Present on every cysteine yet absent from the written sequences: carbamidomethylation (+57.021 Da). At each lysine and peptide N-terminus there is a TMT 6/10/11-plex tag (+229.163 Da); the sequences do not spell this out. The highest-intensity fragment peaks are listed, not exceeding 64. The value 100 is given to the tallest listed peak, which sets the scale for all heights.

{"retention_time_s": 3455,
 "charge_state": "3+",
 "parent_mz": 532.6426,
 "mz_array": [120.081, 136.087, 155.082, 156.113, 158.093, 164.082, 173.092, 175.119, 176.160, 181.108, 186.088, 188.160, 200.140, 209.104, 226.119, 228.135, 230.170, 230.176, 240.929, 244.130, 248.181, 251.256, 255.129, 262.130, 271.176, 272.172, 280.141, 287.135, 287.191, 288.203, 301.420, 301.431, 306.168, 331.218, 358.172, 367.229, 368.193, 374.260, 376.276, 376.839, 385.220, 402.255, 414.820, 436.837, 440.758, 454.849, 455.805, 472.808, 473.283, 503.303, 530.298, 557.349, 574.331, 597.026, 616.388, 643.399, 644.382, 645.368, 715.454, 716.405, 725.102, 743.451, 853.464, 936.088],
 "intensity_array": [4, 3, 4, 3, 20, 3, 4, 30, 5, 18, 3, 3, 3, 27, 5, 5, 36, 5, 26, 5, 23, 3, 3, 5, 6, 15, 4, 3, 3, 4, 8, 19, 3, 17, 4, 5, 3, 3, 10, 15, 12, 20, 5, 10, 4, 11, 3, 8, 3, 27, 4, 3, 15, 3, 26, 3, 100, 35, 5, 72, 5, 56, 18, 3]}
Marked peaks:
  175.119 y1
  288.203 y2
  473.283 y4
  574.331 y5
  645.368 y6
  716.405 y7
  853.464 y8
  331.218 b1
  402.255 b2
  644.382 b4
  743.451 b5
  440.758 b6++
  158.093 y1-NH3
  271.176 y2-NH3
  385.220 y3-NH3
  374.260 a2
  503.303 a3
  616.388 a4
  715.454 a5
  155.082 int AT-H2O
  173.092 int AT
  181.108 int HA-CO
  186.088 int AN
  200.140 int NL-CO
  209.104 int HA
  226.119 int AAT-H2O
  228.135 int NL
  244.130 int AAT
  280.141 int HAA
  287.135 int TAN
  358.172 int ATAN
  230.170 tag ion
Hits:
- TAEIVHAATANLR, firm
Calculated monoisotopic mass: 1594.8994 Da
Matched intensity: 73%
Bond coverage: 10 of 12
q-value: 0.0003
Organism: Mus musculus
Order not fixed by the main ion series: E3-I4, A10-N11

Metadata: The sample was obtained from Mus musculus. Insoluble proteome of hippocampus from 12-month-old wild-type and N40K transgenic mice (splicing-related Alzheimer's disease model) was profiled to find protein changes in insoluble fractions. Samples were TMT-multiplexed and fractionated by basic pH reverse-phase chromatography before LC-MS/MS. Sample conditions: run type: fraction series; material: hippocampus; time: 12 months of age; extract: RIPA-insoluble fraction (8 M urea, 2% SDS); tmt mix: wild type and N40K transgenic; fraction: 15. The digestion used trypsin. Acquisition: HCD on Q Exactive HF.